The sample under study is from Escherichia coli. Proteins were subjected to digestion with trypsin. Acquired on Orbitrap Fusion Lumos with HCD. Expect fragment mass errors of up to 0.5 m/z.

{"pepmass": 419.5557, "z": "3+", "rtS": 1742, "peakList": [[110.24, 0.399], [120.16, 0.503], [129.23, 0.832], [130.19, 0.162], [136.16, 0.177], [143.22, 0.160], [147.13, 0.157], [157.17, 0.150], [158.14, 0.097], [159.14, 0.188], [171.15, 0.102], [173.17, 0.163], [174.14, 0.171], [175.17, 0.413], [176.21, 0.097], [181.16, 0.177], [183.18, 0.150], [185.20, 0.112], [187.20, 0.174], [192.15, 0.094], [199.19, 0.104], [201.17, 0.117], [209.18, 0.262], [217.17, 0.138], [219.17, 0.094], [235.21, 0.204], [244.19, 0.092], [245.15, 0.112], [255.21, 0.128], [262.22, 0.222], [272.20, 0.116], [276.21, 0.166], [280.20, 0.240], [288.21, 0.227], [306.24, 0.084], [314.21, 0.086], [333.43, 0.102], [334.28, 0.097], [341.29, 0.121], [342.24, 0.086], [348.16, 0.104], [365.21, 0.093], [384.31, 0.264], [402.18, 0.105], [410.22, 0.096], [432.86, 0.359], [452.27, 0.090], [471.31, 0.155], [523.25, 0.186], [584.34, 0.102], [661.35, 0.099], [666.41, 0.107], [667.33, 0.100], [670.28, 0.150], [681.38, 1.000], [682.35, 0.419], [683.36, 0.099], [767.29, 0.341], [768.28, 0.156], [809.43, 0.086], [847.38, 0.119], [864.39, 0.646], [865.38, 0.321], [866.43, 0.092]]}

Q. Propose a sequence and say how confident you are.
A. LAAHPPFASW[+3.9949]R
Confidence: very likely, 90%

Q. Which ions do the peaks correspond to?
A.
175.17,y1
365.21,y2
452.27,y3
523.25,y4
670.28,y5
767.29,y6
384.31,y6²⁺
864.39,y7
432.86,y7²⁺
185.20,b2
348.16,y2-NH3
157.17,a2 or y1-H2O
110.24,immonium H
120.16,immonium F
768.28,y6 13C
865.38,y7 13C

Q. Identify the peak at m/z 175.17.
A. m/z 175.17 is assigned as y1, that is, the last residue (R), charge 1+.

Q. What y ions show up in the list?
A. y1, y2, y3, y4, y5, y6 and y7.

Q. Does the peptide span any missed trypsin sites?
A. None present.

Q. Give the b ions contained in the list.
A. b2.